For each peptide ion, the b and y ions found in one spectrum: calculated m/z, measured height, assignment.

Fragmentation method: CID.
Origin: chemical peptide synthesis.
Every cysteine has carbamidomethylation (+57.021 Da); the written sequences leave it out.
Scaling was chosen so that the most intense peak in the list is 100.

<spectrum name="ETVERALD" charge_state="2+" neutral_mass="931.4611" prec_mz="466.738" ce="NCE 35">
<mz>134.045 231.098 247.129 302.158 318.166 343.677 351.693 400.219 402.217 459.209 474.267 603.310 686.347 702.378 799.431 803.426</mz>
<ab>29 14 60 6 11 11 31 100 6 11 74 54 20 37 26 6</ab>
<assignment>"y(1)" "b(2)" "y(2)" "y(5)²⁺" "y(3)" "b(6)²⁺" "y(6)²⁺" "b(7)²⁺" "y(7)²⁺" "b(4)" "y(4)" "y(5)" "b(6)" "y(6)" "b(7)" "y(7)"</assignment>
</spectrum>

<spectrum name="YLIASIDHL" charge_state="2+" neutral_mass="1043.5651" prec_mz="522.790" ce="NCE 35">
<mz>249.140 269.161 277.155 384.188 384.716 390.239 441.258 457.243 461.276 497.272 548.308 584.304 655.341 661.392 768.425 776.419 881.509 913.478</mz>
<ab>54 3 73 16 14 29 2 47 20 17 9 44 70 5 100 1 2 13</ab>
<assignment>"y(4)²⁺" "y(2)" "b(2)" "y(3)" "y(7)²⁺" "b(3)" "y(8)²⁺" "b(8)²⁺" "b(4)" "y(4)" "b(5)" "y(5)" "y(6)" "b(6)" "y(7)" "b(7)" "y(8)" "b(8)"</assignment>
</spectrum>

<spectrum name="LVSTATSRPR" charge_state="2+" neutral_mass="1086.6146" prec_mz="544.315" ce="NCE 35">
<mz>175.119 213.160 272.172 300.192 308.680 344.198 394.722 401.239 408.732 428.273 438.238 457.259 472.277 487.773 515.305 573.324 616.353 687.390 788.437 816.457 875.469 913.510 974.538</mz>
<ab>7 17 40 7 2 8 20 3 3 6 100 7 14 38 20 2 26 25 15 42 42 10 2</ab>
<assignment>"y(1)" "b(2)" "y(2)" "b(3)" "y(5)²⁺" "y(6)²⁺" "y(7)²⁺" "b(4)" "b(8)²⁺" "y(3)" "y(8)²⁺" "b(9)²⁺" "b(5)" "y(9)²⁺" "y(4)" "b(6)" "y(5)" "y(6)" "y(7)" "b(8)" "y(8)" "b(9)" "y(9)"</assignment>
</spectrum>

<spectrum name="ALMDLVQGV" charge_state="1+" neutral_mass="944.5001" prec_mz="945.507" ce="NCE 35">
<mz>303.166 402.235 431.196 515.319 544.280 630.346 643.348 761.386 771.407 828.428</mz>
<ab>2 4 10 3 29 4 100 5 67 39</ab>
<assignment>"y(3)" "y(4)" "b(4)" "y(5)" "b(5)" "y(6)" "b(6)" "y(7)" "b(7)" "b(8)"</assignment>
</spectrum>

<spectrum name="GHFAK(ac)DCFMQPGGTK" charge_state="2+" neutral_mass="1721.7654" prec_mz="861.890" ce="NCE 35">
<mz>248.160 305.182 342.156 359.681 362.203 413.193 429.682 433.215 459.256 503.216 513.231 570.744 583.299 587.315 681.292 691.316 698.326 709.803 718.355 738.313 764.850 788.837 833.379 865.424 1005.425 1025.454 1136.465 1140.481 1264.524 1310.587 1361.577 1381.624 1475.620 1528.692 1576.667</mz>
<ab>2 1 11 2 3 10 5 2 74 3 3 22 21 13 3 3 18 1 12 1 12 8 18 2 12 27 24 37 100 24 3 26 2 28 1</ab>
<assignment>"y(2)" "y(3)" "b(3)" "y(7)²⁺" "y(4)" "b(4)" "b(7)²⁺" "y(8)²⁺" "y(5)" "b(8)²⁺" "y(9)²⁺" "y(10)²⁺" "b(5)" "y(6)" "b(11)²⁺" "y(12)²⁺" "b(6)" "b(12)²⁺" "y(7)" "b(13)²⁺" "y(13)²⁺" "b(14)²⁺" "y(14)²⁺" "y(8)" "b(8)" "y(9)" "b(9)" "y(10)" "b(10)" "y(11)" "b(11)" "y(12)" "b(13)" "y(13)" "b(14)"</assignment>
</spectrum>

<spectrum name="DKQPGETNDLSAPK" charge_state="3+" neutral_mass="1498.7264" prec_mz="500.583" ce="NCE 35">
<mz>147.113 186.598 201.621 235.124 244.129 258.163 263.635 315.203 328.156 372.188 378.680 402.235 423.222 435.701 469.241 487.743 493.215 515.319 516.254 526.262 549.757 564.780 593.273 628.791 630.346 655.305 677.318 744.389 756.352 845.436 870.395 974.479 985.422 1128.553</mz>
<ab>1 2 5 2 52 4 5 21 23 71 24 57 65 10 10 6 18 35 14 11 25 100 20 50 46 32 9 35 8 21 2 3 2 2</ab>
<assignment>"y(1)" "b(3)²⁺" "y(4)²⁺" "b(4)²⁺" "b(2)" "y(5)²⁺" "b(5)²⁺" "y(3)" "b(6)²⁺" "b(3)" "b(7)²⁺" "y(4)" "y(8)²⁺" "b(8)²⁺" "b(4)" "y(9)²⁺" "b(9)²⁺" "y(5)" "y(10)²⁺" "b(5)" "b(10)²⁺" "y(11)²⁺" "b(11)²⁺" "b(12)²⁺" "y(6)" "b(6)" "b(13)²⁺" "y(7)" "b(7)" "y(8)" "b(8)" "y(9)" "b(9)" "y(11)"</assignment>
</spectrum>

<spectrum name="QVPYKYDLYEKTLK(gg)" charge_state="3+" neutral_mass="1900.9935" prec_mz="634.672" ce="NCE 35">
<mz>228.134 261.156 374.240 448.248 475.287 504.790 603.382 616.345 707.882 732.425 789.414 821.430 837.940 895.488 1008.572</mz>
<ab>3 6 2 3 1 3 4 9 4 5 1 3 100 3 2</ab>
<assignment>"b(2)" "y(1)" "y(2)" "y(6)²⁺" "y(3)" "y(7)²⁺" "y(4)" "b(5)" "y(10)²⁺" "y(5)" "y(11)²⁺" "b(13)²⁺" "y(12)²⁺" "y(6)" "y(7)"</assignment>
</spectrum>

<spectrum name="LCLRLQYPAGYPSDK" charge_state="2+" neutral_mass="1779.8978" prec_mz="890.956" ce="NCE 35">
<mz>262.140 349.172 446.225 543.307 586.816 609.288 656.391 666.309 668.348 697.857 716.874 737.346 754.399 784.450 817.903 834.399 947.513 997.463 1044.566 1115.603 1125.521 1172.625 1238.605 1335.688 1507.790 1519.773 1634.800</mz>
<ab>2 2 44 5 3 6 3 12 4 2 1 3 5 25 4 51 53 16 3 19 2 14 5 100 1 3 14</ab>
<assignment>"y(2)" "y(3)" "y(4)" "b(4)" "b(10)²⁺" "y(5)" "b(5)" "y(6)" "b(11)²⁺" "y(12)²⁺" "b(12)²⁺" "y(7)" "y(13)²⁺" "b(6)" "b(14)²⁺" "y(8)" "b(7)" "y(9)" "b(8)" "b(9)" "y(10)" "b(10)" "y(11)" "b(11)" "y(13)" "b(13)" "b(14)"</assignment>
</spectrum>

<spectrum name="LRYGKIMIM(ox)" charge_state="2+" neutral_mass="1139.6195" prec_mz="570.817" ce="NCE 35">
<mz>166.053 245.642 270.192 279.137 366.232 410.178 431.752 433.256 436.224 488.294 490.277 514.275 523.262 618.372 651.357 708.378 731.456 862.497 871.442 975.581</mz>
<ab>15 3 16 39 11 19 23 7 1 100 8 7 8 41 3 5 64 70 16 53</ab>
<assignment>"y(1)" "b(4)²⁺" "b(2)" "y(2)" "b(6)²⁺" "y(3)" "b(7)²⁺" "b(3)" "y(7)²⁺" "b(8)²⁺" "b(4)" "y(8)²⁺" "y(4)" "b(5)" "y(5)" "y(6)" "b(6)" "b(7)" "y(7)" "b(8)"</assignment>
</spectrum>